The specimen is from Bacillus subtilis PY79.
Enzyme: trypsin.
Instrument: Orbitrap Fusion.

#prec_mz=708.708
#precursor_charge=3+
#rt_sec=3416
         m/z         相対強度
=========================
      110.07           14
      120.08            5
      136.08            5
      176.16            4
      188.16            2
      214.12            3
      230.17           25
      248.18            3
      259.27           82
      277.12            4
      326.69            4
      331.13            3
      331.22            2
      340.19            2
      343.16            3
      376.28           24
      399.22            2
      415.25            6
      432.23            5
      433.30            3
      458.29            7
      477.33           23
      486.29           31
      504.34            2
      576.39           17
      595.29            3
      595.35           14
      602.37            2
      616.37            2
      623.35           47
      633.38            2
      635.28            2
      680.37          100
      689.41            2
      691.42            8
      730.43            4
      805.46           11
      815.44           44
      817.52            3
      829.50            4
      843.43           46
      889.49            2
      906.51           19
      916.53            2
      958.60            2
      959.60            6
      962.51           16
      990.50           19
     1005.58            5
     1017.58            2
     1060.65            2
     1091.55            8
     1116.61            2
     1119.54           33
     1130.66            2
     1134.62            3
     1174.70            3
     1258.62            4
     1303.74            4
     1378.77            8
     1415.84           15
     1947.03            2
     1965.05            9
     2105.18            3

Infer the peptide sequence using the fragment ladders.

With a charge of 3+, the precursor at m/z 708.708 amounts to 2123.102 Da as a neutral molecule.

The y ladder begins at 19.018 (water plus a proton) and is read from the C-terminus:
y1 376.28: +357.26 = K(+229.16)
y2 477.33: +101.05 = T
y3 576.39: +99.06 = V
y4 691.42: +115.03 = D
y5 805.46: +114.04 = N
y6 906.51: +101.05 = T
y7 1005.58: +99.07 = V
y8 1134.62: +129.04 = E
Remaining mass between the last y ion and MH+: 989.49 = an unread stretch

We read the b series from the N-terminus, starting from a proton (1.007):
b(n) 415.25: +414.24 = possibly A + N, or G + Q, after taking off the terminal +229.16
b(n) 486.29: +71.04 = A
b(n) 623.35: +137.06 = H
b(n) 680.37: +57.02 = G
b(n) 843.43: +163.06 = Y
b(n) 990.50: +147.07 = F
b(n) 1119.54: +129.04 = E

Putting the steps together: [414.24]AHGYFEVTNDVTK[+229.1629]. This is not a full sequence.

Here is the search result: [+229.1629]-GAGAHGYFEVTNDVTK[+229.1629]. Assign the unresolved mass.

414.24: [+229.1629]-GAG, 414.243 by calculation
Calculated mass 2123.105 Da; observed 2123.102 Da.

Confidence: near certain
What each peak is: 680.37 (b6), 623.35 (b5), 843.43 (b7), 815.44 (a7), 1119.54 (b9), 486.29 (b4), 230.17 (tag ion), 376.28 (y1), 477.33 (y2), 906.51 (y6), 990.50 (b8), 576.39 (y3), 962.51 (a8), 110.07 (imm(H)), 595.35 (a5), 805.46 (y5), 691.42 (y4), 1091.55 (a9), 458.29 (a4), 415.25 (b3), 136.08 (imm(Y)), 1005.58 (y7), 120.08 (imm(F)), 277.12 (int(FE)), 1134.62 (y8), 331.13 (int(TND)), 889.49 (y6-NH3), 1116.61 (y8-H2O)